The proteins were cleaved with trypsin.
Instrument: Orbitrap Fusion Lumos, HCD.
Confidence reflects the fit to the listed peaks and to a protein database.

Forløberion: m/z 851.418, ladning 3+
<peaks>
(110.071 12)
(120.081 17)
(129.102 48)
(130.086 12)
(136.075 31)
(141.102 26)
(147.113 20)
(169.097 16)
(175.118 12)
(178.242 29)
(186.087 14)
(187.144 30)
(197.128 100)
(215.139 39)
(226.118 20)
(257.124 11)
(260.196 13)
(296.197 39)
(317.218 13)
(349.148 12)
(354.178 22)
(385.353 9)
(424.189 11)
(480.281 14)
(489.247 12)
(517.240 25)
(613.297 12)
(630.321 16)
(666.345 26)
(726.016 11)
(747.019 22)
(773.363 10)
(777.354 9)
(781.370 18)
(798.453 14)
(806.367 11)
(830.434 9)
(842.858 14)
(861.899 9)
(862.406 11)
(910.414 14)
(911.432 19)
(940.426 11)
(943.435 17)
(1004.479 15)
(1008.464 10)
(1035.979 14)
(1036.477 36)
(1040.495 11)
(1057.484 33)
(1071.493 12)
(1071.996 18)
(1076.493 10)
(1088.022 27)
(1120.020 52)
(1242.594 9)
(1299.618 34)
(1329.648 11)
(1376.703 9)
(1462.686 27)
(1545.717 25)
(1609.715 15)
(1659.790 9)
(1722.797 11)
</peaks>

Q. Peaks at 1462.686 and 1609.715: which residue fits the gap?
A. The spacing of 147.029 matches methionine (M) with oxidation, whose residue mass is 147.035.

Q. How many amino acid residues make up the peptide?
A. 22 amino acid residues.

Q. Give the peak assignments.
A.
* 147.11 = y1
* 260.20 = y2
* 317.22 = y3
* 480.28 = y4
* 666.35 = y6
* 781.37 = y7
* 910.41 = y8
* 1057.48 = y9
* 1242.59 = y10
* 1299.62 = y11
* 1462.69 = y12
* 1609.72 = y13
* 1722.80 = y14
* 861.90 = y14++
* 943.44 = y15++
* 1035.98 = y17++
* 1071.49 = y18++
* 1120.02 = y19++
* 747.02 = y19+++
* 215.14 = b2
* 830.43 = b8
* 129.10 = y1-H2O
* 130.09 = y1-NH3
* 1545.72 = y13-CH4SO
* 911.43 = y15-CH4SO++
* 1088.02 = y19-CH4SO++
* 197.13 = b2-H2O
* 296.20 = b3-H2O
* 187.14 = a2
* 141.10 = internal-PA-CO
* 169.10 = internal-PA
* 186.09 = internal-GQ
* 226.12 = internal-PAG
* 257.12 = internal-AGQ
* 349.15 = internal-GQY
* 354.18 = internal-PAGQ
* 424.19 = internal-YIM[Oxidation]
* 517.24 = internal-PAGQY
* 630.32 = internal-PAGQYI
* 120.08 = Imm-F
* 136.08 = Imm-Y
* 862.41 = y14++ iso1
* 1072.00 = y18++ iso1

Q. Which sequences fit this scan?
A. {"ITVPAGQYIM[Oxidation]YGK[Carbamidomethyl]FEDGEYGIK": "probable, 90%"}